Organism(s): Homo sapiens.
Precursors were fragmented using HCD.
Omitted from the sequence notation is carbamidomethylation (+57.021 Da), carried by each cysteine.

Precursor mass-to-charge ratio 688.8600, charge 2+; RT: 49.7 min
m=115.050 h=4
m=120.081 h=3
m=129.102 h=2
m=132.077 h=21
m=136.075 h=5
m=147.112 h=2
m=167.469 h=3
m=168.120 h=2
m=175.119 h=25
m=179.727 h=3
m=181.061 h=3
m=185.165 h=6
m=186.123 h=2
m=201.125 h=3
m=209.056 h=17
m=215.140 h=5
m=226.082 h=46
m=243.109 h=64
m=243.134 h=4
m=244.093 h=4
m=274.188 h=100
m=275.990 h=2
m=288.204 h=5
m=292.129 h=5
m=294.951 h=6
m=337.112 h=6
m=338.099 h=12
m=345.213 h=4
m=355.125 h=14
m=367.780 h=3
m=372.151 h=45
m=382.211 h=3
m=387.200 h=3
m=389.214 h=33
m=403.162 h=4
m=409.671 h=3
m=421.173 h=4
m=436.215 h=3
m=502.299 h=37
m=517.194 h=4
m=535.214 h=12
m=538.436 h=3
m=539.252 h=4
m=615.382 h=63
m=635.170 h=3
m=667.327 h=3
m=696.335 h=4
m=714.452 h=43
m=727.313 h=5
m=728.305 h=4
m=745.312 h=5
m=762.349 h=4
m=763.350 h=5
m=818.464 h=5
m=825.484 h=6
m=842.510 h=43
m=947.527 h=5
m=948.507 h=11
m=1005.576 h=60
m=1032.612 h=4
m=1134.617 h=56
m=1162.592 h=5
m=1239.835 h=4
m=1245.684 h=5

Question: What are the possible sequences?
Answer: NQEYQVLLDVR - confident

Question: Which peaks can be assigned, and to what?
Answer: 175.119: y1, 274.188: y2, 389.214: y3, 502.299: y4, 615.382: y5, 714.452: y6, 842.510: y7, 1005.576: y8, 1134.617: y9, 243.109: b2, 372.151: b3, 535.214: b4, 762.349: b6, 825.484: y7-NH3, 226.082: b2-NH3, 355.125: b3-NH3, 745.312: b6-NH3, 292.129: int. YQ, 403.162: int. QEY-H2O, 421.173: int. QEY, 136.075: immonium Y

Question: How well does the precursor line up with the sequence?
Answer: The calculated value is m/z 688.8621, and the resulting error is -3.0 ppm.

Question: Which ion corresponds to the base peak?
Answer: m/z: 274.188 | Ion: y2 | Description: the last 2 residues (VR), charge 1+

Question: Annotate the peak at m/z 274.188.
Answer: The peak at m/z 274.188 comes from y2, that is, the last 2 residues (VR), charge 1+.